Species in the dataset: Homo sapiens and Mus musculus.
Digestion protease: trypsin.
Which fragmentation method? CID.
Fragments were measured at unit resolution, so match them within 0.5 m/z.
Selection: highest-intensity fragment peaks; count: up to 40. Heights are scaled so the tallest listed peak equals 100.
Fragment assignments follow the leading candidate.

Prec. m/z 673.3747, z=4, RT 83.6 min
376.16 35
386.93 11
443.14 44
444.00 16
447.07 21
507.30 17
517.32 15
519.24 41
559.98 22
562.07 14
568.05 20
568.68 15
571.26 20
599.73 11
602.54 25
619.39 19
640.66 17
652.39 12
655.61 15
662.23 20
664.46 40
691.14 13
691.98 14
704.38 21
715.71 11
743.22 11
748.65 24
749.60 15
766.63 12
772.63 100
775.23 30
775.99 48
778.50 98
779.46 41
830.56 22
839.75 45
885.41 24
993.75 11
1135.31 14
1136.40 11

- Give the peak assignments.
  y1 at 376.16 | y2 at 447.07 | y3 at 562.07 | y4 at 619.39 | y9 at 1135.31 | y9++ at 568.05 | y11++ at 775.23 | y11+++ at 517.32 | y12++ at 839.75 | b6 at 885.41 | b6++ at 443.14 | b9++ at 599.73 | b10++ at 778.50 | y12-H2O++ at 830.56 | y9 M+1 at 1136.40

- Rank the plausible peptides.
  [+229.1629]-AITEQLQQGK[+229.1629]PTC[+57.0215]ASGDAK[+229.1629] (confidence 99%)

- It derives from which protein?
  Nischarin (Nisch, Q80TM9, Mus musculus), residues 157 to 175.

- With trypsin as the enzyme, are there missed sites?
  Zero.

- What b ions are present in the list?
  b6, b9 and b10.

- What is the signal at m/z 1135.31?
  The m/z 1135.31 peak is y9, meaning the last 9 residues (PTCASGDAK), charge 1+.